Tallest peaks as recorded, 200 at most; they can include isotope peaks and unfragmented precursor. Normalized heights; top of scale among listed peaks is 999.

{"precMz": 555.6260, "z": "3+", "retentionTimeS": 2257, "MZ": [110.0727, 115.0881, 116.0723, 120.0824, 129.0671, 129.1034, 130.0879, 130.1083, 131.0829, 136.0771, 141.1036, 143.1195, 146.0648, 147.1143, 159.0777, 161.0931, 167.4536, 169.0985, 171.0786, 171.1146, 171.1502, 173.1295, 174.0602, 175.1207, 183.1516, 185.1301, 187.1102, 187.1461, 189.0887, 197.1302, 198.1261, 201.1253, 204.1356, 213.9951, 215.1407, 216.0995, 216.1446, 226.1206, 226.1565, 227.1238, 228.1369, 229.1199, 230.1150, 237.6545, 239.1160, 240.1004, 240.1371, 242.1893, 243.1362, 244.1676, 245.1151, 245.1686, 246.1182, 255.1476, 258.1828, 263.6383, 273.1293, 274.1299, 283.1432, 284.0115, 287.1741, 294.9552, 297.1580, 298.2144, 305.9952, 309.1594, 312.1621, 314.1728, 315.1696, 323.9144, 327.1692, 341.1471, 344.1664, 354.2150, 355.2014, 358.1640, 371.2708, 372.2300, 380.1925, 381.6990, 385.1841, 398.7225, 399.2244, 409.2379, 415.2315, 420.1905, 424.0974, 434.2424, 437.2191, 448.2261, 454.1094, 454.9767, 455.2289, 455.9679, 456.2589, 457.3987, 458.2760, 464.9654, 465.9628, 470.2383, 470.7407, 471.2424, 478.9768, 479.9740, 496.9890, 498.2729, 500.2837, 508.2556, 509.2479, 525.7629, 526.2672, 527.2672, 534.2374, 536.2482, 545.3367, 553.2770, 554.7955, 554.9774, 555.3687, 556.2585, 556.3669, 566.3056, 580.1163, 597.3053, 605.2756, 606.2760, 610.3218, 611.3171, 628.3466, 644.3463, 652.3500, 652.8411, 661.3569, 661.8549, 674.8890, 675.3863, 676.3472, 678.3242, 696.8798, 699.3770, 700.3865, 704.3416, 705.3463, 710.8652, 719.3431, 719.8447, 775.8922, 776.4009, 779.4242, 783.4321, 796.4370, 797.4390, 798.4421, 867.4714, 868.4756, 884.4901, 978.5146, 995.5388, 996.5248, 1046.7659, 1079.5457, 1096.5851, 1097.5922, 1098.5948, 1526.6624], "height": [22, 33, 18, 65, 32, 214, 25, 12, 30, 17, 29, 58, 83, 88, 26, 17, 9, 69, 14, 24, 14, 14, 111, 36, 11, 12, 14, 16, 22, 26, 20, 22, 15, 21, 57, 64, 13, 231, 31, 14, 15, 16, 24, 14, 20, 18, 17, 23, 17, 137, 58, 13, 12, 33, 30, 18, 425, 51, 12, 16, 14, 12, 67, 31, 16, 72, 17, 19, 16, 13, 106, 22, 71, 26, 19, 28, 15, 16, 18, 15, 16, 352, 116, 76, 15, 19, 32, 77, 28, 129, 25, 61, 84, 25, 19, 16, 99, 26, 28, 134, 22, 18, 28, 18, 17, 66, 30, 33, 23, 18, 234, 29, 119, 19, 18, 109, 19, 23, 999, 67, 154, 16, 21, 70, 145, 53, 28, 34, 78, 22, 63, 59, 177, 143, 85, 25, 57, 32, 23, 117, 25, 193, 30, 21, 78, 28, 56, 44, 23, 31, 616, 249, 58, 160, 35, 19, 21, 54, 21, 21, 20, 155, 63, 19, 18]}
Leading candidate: VHSNTKMAPAQQQPK, 95%
PTMs: none; Calculated monoisotopic mass: 1663.8464 Da; Precursor mass error: +5.8 ppm
Ion assignments:
imm(H)	110.0727
y1-H2O	129.1034
y1-NH3	130.0879
y1-H2O M+1	130.1083
y1	147.1143
y2-H2O	226.1565
internal-APA	240.1371
y2	244.1676
y2 M+1	245.1686
internal-PAQ	297.1580
y3-H2O	354.2150
y3-NH3	355.2014
y3	372.2300
internal-QQQ	385.1841
y7++	398.7225
y7++ M+1	399.2244
y8++	434.2424
y4	500.2837
internal-PAQQQ	553.2770
y5-NH3	611.3171
y5	628.3466
y6	699.3770
y6 M+1	700.3865
y7	796.4370
y7 M+1	797.4390
y7 M+2	798.4421
y8	867.4714
y8 M+1	868.4756

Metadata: This sample is of Homo sapiens origin. Fragmentation mode: HCD.